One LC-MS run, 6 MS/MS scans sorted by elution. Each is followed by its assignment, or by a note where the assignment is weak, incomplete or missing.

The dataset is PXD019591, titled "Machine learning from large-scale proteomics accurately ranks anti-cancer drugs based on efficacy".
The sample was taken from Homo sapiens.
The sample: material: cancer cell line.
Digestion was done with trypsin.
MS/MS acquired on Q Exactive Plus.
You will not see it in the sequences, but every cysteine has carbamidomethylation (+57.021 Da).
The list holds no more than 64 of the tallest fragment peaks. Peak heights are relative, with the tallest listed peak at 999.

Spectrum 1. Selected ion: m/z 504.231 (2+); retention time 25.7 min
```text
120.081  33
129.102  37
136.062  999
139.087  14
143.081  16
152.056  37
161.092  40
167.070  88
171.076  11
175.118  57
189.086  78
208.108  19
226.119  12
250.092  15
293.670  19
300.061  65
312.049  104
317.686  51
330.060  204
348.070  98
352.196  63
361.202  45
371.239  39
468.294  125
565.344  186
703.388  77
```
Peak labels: y1 +R at 175.118, y3 +PV at 371.239, y4 +P at 468.294, y5 +P at 565.344, b2 +TS at 189.086, y6-98^2 at 317.686, y7-98^2 at 361.202, b2-18 at 171.076, a2 at 161.092
First choice: TSSS(ph)PPPVR (fairly confident, 95%)

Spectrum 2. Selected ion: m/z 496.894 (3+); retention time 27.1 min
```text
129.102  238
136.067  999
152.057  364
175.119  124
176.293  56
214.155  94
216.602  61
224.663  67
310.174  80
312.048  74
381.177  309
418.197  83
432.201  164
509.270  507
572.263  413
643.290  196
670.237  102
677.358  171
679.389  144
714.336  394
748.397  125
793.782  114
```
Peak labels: y1 +R at 175.119, y3 +PC at 432.201, y3^2 at 216.602, y5 +AS(ph) at 670.237, b5 at 509.270, b7 +PA at 677.358, b8 +A at 748.397, y5-98 at 572.263, y6-98 at 643.290, y7-98 at 714.336, internal PPAD at 381.177
First choice: KPPADPAAAAS(ph)PCR (fairly confident, 90%)

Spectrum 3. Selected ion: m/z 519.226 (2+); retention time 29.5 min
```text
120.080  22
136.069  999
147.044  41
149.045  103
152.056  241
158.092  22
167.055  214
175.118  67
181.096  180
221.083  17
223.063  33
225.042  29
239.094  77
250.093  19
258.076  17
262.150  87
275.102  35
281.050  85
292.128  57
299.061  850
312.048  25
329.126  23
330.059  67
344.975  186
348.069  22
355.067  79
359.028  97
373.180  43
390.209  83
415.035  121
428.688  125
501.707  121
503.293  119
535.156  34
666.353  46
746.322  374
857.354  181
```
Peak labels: y1 +R at 175.118, y2 +S at 262.150, y3 +Q at 390.209, y4 +I at 503.293, y5 +Y(ph) at 746.322, b2 +YQ at 292.128, b3 +Y(ph) at 535.156, y1-17 at 158.092, y3-17 at 373.180, y6-17 at 857.354, y6-18^2 at 428.688, b2-17 at 275.102
First choice: YQY(ph)IQSR (confident, 99%)

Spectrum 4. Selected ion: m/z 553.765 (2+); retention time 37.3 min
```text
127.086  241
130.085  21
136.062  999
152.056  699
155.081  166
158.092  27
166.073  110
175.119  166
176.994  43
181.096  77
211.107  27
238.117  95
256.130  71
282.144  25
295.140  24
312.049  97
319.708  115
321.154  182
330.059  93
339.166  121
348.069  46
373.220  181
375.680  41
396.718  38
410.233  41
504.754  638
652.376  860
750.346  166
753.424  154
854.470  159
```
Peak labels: y1 +R at 175.119, y3 +PT at 373.220, y6 +PLS(ph) at 750.346, y6^2 at 375.680, b2 +GP at 155.081, b3 +T at 256.130, y1-17 at 158.092, y6-98 at 652.376, y7-98 at 753.424, y8-98 at 854.470, b3-18 at 238.117, b4-18 at 339.166, a2 at 127.086
First choice: GPTTPLS(ph)PTR (confident, 99%)

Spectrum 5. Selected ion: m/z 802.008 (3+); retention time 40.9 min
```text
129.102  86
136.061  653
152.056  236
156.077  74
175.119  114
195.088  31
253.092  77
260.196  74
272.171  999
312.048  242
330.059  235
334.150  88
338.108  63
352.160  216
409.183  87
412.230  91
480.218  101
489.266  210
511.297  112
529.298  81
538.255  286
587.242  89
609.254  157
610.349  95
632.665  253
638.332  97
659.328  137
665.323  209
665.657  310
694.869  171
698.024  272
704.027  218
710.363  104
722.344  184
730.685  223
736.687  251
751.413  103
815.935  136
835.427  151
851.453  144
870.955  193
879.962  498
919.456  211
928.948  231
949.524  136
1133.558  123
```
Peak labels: y1 +R at 175.119, y2 +P at 272.171, y10^2 at 587.242, b3 +VDH at 352.160, b4 +G at 409.183, b5 +A at 480.218, b6 +E at 609.254, b7 +I at 722.344, b8 +I at 835.427, y4-98 at 412.230, y5-98 at 511.297, y10-98^2 at 538.255, b3-18 at 334.150, b11-98 at 1133.558, internal S(ph)VA at 338.108
First choice: VDHGAEIITQS(ph)PGRSS(ph)VAS(ph)PR (tentative, 50%); VDHGAEIITQS(ph)PGRS(ph)SVAS(ph)PR (tentative, 40%)
Too few site-determining ions to place the modification firmly.

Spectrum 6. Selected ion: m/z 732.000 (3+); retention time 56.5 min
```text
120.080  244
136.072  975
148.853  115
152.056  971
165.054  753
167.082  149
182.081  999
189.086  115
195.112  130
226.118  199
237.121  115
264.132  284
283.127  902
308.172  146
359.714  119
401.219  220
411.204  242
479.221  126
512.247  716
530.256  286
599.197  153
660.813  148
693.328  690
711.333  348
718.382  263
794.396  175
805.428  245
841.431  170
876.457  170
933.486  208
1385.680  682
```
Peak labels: y1 +Y at 182.081, y2 +T at 283.127, y6 at 711.333, b3 +LGH at 308.172, b7 at 718.382, b8 +S at 805.428, b9 +A at 876.457, b10 +G at 933.486, y6-18 at 693.328, b15-98 at 1385.680, internal PP at 195.112, internal PQ at 226.118, internal PPSFT at 530.256, Imm-F at 120.080
First choice: LGHPEALSAGTGS(ph)PQPPSFTY (fairly confident, 85%); LGHPEALSAGT(ph)GSPQPPSFTY (doubtful, 5%)
Too few site-determining ions to place the modification firmly.